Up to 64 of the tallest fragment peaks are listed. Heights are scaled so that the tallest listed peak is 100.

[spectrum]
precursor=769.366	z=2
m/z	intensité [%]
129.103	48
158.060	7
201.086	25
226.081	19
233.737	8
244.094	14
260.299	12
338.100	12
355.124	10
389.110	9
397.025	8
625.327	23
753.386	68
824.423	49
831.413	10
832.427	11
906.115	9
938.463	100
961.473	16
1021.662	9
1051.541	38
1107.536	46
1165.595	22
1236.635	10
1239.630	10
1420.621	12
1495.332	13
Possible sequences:
  ENENLNAGASSIYR, 99%
Calculated monoisotopic mass: 1536.7168 Da; Bond coverage: 7 of 13; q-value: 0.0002; Protein: mannan endo-1,4-beta-mannosidase (SAMN05444388_102536, A0A1M5JHX7); Location: 333-346; Taxon: Flavobacterium johnsoniae; Stretches of unproven order: E1-N2, G8-A9, S10-R14
Matched peaks: 625.327: y5, 753.386: y7, 824.423: y8, 938.463: y9, 1051.541: y10, 1165.595: y11, 244.094: b2, 226.081: b2-H2O, 355.124: b3-H2O

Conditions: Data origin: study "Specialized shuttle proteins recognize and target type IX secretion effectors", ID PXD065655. Taxonomy: Flavobacterium johnsoniae. Protease for the digest: trypsin. MS instrument: Q Exactive Plus. Charge deconvolution was applied to those fragments whose charge was readable.